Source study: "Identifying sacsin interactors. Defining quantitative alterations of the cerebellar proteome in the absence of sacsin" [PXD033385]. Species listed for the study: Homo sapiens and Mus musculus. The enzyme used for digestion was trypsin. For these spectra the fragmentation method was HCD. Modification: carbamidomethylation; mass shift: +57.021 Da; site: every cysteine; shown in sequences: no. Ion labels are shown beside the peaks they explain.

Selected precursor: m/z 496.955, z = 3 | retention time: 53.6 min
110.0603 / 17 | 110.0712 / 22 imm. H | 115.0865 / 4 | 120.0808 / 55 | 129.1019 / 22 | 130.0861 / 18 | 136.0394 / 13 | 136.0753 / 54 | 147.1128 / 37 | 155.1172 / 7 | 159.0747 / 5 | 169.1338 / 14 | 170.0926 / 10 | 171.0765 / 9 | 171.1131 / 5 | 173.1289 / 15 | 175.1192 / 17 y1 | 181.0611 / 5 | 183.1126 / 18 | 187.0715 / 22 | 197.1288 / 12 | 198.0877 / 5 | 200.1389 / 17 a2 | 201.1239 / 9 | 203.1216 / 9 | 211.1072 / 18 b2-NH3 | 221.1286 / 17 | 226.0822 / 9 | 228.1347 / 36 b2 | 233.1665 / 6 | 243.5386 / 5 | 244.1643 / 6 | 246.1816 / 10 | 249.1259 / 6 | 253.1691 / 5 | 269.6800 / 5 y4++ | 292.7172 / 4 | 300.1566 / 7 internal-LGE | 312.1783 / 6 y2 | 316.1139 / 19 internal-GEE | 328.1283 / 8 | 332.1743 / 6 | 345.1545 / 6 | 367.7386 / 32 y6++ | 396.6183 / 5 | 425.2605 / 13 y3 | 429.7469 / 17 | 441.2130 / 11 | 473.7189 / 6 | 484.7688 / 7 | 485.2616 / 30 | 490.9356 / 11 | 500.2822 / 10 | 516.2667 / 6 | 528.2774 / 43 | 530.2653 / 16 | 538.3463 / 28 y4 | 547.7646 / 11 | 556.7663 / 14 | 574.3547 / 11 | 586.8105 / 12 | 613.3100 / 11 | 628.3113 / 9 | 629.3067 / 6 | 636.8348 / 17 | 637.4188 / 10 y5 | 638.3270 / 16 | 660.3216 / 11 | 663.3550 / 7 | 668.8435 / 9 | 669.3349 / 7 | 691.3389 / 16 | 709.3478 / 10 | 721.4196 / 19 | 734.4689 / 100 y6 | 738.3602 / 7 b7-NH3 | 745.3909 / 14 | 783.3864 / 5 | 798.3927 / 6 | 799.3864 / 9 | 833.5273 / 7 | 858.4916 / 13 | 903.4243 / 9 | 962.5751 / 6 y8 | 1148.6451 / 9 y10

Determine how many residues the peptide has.
The peptide is 13 residues long.

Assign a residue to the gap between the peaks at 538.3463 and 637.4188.
Measured gap 99.0725 versus residue mass 99.0684: a match to valine (V).

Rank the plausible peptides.
LNLGEEVPVIIHR
Conf.: high, 99%

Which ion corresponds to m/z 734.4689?
The ion at m/z 734.4689 is y6, corresponding to the last 6 residues (PVIIHR), charge 1+.

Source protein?
Ganglioside-induced differentiation-associated protein 1-like 1 (GDAP1L1, Q96MZ0, Homo sapiens), residues 92 to 104; the same sequence is also encoded elsewhere (other genes: 1).

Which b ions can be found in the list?
b2.

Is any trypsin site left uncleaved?
None present.